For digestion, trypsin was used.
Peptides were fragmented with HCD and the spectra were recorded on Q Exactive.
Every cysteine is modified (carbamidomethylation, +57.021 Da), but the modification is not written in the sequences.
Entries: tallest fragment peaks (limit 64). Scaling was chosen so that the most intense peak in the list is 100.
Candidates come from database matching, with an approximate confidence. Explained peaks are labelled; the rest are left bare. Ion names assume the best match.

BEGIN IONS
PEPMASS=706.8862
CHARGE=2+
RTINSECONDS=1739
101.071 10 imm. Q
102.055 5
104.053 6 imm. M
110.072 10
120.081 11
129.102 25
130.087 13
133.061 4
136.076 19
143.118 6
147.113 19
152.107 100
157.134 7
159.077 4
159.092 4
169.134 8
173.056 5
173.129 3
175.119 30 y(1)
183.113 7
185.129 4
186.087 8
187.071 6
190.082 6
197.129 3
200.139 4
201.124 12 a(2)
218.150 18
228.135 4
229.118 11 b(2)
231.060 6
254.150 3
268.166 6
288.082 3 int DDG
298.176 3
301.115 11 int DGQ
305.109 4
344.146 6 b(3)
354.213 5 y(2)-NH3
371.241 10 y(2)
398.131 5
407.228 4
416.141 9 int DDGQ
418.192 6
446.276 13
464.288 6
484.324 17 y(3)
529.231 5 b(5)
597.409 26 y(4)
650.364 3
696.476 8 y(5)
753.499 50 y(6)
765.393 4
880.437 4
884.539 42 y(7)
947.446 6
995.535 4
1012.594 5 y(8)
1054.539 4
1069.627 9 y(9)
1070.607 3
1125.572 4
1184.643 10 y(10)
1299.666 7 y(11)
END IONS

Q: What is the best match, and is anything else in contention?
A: IDDGQMGVILK[Crotonyl]R
Estimated confidence: very likely

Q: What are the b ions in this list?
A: b2, b3 and b5.